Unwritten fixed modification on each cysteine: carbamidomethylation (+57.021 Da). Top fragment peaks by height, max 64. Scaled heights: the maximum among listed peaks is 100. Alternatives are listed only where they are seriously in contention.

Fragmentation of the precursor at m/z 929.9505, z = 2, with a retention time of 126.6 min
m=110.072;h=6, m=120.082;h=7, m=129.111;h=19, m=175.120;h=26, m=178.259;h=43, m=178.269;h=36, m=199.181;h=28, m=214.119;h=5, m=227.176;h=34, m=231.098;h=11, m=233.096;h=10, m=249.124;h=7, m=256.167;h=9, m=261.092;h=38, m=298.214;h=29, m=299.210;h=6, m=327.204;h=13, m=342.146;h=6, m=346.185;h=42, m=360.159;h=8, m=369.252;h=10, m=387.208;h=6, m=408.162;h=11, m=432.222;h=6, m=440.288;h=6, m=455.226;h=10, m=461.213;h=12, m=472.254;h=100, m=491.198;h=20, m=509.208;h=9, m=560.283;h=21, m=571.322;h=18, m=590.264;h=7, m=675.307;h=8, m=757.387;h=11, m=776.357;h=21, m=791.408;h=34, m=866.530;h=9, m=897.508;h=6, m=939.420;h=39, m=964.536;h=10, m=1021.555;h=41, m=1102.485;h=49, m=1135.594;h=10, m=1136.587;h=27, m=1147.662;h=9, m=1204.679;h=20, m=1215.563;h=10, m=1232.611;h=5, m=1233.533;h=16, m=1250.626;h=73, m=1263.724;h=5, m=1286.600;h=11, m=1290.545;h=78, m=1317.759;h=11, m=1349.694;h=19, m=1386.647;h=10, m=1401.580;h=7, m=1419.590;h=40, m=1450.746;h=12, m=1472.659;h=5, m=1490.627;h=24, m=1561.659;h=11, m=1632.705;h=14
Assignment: ILCWANTNEPLDAGER
Estimated confidence: 0.65
Observed mass: 1857.886 Da
Explained peaks: 175.12 y1; 199.18 a2; 227.18 b2; 387.21 b3; 432.22 y4; 757.39 y7; 1215.56 y11; 1286.60 y12; 1632.71 y14

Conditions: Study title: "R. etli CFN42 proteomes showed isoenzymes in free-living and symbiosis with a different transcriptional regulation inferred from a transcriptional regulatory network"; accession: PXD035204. The material is from Rhizobium etli CFN 42. Sample conditions: strain: CFN42; material: bacteroids from root nodules; setting: symbiosis with Phaseolus vulgaris; time: 18 days post-inoculation. Digest: trypsin. Setup: LTQ, HCD.